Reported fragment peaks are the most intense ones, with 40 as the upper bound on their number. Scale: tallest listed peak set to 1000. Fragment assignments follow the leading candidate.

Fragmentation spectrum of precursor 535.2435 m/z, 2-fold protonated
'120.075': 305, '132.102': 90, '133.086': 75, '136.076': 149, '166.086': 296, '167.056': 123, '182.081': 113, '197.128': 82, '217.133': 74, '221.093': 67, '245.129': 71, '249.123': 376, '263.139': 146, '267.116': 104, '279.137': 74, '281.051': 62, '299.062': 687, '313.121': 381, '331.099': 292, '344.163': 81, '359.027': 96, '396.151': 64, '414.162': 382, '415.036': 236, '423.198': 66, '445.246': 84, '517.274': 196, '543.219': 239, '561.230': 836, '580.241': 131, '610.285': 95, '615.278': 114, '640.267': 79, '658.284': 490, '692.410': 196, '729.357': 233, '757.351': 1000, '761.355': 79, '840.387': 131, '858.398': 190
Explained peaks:
| m/z | ion |
|---|---|
| 757.351 | b7+ |
| 561.230 | b5+ |
| 658.284 | b6+ |
| 414.162 | int PNSD |
| 313.121 | y2+ |
| 249.123 | y2-CH4SO+ |
| 166.086 | y1+ |
| 543.219 | b5-H2O+ |
| 729.357 | a7+ |
| 858.398 | y8-CH4SO+ |
| 840.387 | b8-CH4SO+ |
| 610.285 | int PNSDPV |
| 445.246 | y4-CH4SO+ |
| 197.128 | int PV |
| 344.163 | int PVM[Oxidation] |
| 640.267 | b6-H2O+ |
| 217.133 | a2+ |
| 245.129 | b2+ |
Possible identities: {"FPNSDPVM[Oxidation]F": "high"}
Modified residues: oxidation on M8 | Molecular formula: C49H68N10O15S | Intensity explained: 60% | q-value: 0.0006 | From protein: Disco-interacting protein 2 homolog A (DIP2A, Q14689) | Location: 403-411 | Protein's organism: Homo sapiens | Observed mass: 1068.472 Da

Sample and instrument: The sample was sourced from Homo sapiens. The peptides were not produced by a protease digestion step. The mass spectrometer used for acquisition was Q Exactive.